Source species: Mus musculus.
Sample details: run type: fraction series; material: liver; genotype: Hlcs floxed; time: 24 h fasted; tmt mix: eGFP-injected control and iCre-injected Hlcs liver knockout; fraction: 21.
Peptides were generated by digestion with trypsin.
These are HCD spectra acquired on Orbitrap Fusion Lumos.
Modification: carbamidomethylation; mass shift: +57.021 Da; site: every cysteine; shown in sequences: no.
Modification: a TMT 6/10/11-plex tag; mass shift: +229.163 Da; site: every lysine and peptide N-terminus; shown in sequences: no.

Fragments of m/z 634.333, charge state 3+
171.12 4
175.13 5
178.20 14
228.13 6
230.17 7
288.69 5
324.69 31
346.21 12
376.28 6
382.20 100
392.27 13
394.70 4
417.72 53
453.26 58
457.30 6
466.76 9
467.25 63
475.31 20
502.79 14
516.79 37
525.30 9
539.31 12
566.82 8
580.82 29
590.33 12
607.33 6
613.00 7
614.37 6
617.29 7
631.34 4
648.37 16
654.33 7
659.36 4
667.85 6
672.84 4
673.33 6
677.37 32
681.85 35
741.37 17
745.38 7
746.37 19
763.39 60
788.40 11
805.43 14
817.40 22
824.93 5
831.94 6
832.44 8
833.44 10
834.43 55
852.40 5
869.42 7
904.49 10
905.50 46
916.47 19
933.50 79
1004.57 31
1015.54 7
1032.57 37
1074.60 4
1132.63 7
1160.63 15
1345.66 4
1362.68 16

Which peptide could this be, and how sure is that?
- RFDDAVVQSDM[Dioxidation]K - 0.90

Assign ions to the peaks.
mz,ion
228.13,int VQ
230.17,tag ion
324.69,b3(2+)
376.28,y1
382.20,b4(2+)
417.72,b5(2+)
467.25,b6(2+)
516.79,b7(2+)
539.31,y2
580.82,b8(2+)
631.34,b3-NH3
648.37,b3
654.33,y3
672.84,b10-H2O(2+)
673.33,b10-NH3(2+)
681.85,b10(2+)
741.37,y4
745.38,b4-H2O
746.37,b4-NH3
763.39,b4
817.40,b5-NH3
834.43,b5
852.40,y5-NH3
869.42,y5
905.50,a6
916.47,b6-NH3
933.50,b6
1004.57,a7
1015.54,b7-NH3
1032.57,b7
1132.63,a8
1160.63,b8
1345.66,b10-NH3
1362.68,b10